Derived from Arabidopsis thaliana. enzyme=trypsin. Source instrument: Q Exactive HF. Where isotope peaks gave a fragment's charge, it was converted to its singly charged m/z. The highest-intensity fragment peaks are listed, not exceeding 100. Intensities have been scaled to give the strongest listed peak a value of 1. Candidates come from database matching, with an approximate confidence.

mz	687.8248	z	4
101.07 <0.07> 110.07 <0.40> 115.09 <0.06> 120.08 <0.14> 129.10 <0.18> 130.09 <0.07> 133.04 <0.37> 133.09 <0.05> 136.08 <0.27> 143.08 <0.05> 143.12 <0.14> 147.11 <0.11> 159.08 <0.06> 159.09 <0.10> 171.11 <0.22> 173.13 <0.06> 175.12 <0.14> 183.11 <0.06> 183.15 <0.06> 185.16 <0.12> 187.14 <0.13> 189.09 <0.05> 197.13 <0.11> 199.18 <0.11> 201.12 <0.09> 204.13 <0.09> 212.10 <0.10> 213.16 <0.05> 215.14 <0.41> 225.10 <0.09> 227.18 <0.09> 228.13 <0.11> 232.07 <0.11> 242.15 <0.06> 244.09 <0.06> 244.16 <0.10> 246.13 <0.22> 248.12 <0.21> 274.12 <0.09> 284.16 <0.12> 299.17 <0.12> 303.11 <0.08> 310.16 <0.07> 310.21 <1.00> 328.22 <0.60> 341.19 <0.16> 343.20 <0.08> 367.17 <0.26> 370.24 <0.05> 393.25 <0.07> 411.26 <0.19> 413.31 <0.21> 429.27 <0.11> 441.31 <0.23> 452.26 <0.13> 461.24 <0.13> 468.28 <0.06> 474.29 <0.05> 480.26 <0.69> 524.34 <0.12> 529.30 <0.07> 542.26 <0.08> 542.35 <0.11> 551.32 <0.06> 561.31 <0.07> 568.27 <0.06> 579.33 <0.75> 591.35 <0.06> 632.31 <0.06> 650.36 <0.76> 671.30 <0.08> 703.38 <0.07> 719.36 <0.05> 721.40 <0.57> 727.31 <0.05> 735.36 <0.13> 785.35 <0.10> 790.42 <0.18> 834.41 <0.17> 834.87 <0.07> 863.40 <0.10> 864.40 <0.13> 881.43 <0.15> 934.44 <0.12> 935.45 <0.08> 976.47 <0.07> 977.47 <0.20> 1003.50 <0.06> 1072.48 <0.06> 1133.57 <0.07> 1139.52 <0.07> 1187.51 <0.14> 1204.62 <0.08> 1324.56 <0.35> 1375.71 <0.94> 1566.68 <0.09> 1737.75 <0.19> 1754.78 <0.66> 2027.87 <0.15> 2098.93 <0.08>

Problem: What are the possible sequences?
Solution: HSAALVAAC[+57.0215]ISTIEHS[+27.9949]TWNESNHGK
Estimated probability: 0.85
Close rivals: none found

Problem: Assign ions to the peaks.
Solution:
- 110.07: immonium H
- 129.10: y1-18
- 130.09: y1-17
- 133.04: immonium C(cam)
- 147.11: y1
- 159.09: immonium W
- 204.13: y2
- 225.10: b2
- 242.15: int VAA
- 303.11: int AAC[+57.0215]
- 341.19: y3
- 343.20: int SAAL
- 367.17: b4
- 452.26: a5
- 480.26: b5
- 542.26: y5
- 561.31: b6-18
- 579.33: b6
- 650.36: b7
- 671.30: y6
- 721.40: b8
- 727.31: y12^2
- 785.35: y7
- 881.43: b9
- 934.44: y16^2
- 1072.48: y9
- 1187.51: y10
- 1324.56: y11
- 1566.68: y13
- 1737.75: y15-17
- 1754.78: y15
- 2027.87: y17
- 2098.93: y18

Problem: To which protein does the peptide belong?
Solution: Methylcrotonoyl-CoA carboxylase subunit alpha, mitochondrial (MCCA, Q42523), residues 505 to 529; number of other genes with the same peptide: 2.

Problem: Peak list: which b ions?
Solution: b2, b4, b5, b6, b7, b8 and b9.

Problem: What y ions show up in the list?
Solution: y1, y2, y3, y5, y6, y7, y9, y10, y11, y12, y13, y15, y16, y17 and y18.